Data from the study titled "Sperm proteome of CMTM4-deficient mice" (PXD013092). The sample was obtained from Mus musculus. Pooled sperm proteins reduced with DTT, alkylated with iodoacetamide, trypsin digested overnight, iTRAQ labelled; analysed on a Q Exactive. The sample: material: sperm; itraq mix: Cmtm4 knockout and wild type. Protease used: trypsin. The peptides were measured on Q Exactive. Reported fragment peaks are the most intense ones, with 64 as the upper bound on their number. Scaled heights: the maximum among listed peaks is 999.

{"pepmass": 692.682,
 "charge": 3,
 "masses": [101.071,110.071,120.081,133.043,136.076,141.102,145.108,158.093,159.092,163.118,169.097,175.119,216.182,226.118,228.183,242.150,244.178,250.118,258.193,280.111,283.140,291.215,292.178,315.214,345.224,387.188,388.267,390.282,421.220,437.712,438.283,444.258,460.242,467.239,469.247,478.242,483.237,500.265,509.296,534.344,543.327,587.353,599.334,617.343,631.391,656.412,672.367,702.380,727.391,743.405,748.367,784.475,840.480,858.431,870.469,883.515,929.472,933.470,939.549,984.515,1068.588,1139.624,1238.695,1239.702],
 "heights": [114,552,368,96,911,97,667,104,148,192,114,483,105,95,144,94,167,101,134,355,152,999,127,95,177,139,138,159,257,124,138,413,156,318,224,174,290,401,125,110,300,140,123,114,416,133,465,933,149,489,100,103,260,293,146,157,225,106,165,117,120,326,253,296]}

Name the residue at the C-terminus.
R = arginine.

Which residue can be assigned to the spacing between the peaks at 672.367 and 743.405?
The residue mass of alanine (A) is 71.037, which matches the gap of 71.038.

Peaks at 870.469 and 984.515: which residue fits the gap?
Gap of 114.046 observed, consistent with residue mass 114.043 for asparagine (N).

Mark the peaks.
175.119	y(1) +R
345.224	y(3) +GI
672.367	y(6) +PTE
743.405	y(7) +A
858.431	y(8) +D
929.472	y(9) +A
258.193	b(1) +(itraq4)-L
587.353	b(4) +LSE
702.380	b(5) +D
870.469	b(7) +PA
984.515	b(8) +N
158.093	y(1)-NH3
283.140	PAN internal
136.076	immonium Y
145.108	tag ion

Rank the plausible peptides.
(itraq4)-LLSEDPANYADAPTEGIR [confident]